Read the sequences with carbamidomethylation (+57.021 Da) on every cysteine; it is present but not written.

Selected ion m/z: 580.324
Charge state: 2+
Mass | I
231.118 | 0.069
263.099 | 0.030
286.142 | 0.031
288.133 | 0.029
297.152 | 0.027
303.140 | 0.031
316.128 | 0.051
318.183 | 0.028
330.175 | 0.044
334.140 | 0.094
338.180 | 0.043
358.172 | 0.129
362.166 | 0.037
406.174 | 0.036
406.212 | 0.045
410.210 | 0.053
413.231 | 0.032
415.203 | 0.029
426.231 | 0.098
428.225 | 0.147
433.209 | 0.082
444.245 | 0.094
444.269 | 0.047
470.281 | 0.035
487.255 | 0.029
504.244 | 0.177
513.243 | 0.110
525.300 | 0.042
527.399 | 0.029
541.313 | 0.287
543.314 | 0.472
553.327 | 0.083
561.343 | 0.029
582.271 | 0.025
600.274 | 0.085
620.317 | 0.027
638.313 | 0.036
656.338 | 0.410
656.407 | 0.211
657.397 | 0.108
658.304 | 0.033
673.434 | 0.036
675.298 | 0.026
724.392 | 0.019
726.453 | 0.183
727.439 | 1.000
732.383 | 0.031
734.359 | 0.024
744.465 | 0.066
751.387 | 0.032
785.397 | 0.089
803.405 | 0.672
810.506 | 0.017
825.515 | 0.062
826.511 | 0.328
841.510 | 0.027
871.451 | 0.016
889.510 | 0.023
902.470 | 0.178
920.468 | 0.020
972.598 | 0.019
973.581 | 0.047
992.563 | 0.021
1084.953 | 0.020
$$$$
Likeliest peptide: DAFVAIVQ(-17.03)SVK [70%]
Measured neutral mass: 1158.633 Da
Identified fragments: 316.128 [b3-H2O+]; 318.183 [internal-AFV]; 334.140 [b3+]; 415.203 [b4-H2O+]; 426.231 [y4-H2O+]; 433.209 [b4+]; 444.245 [y4+]; 504.244 [b5+]; 525.300 [y5-H2O+]; 543.314 [y5+]; 656.407 [y6+]; 727.439 [y7+]; 826.511 [y8+]; 973.581 [y9+]

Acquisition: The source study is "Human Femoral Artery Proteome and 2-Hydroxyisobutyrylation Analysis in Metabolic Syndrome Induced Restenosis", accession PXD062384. Sample origin: Homo sapiens. Peptides were generated by digestion with trypsin. Source instrument: timsTOF Pro. Note that fragments of known charge are reported as if singly charged.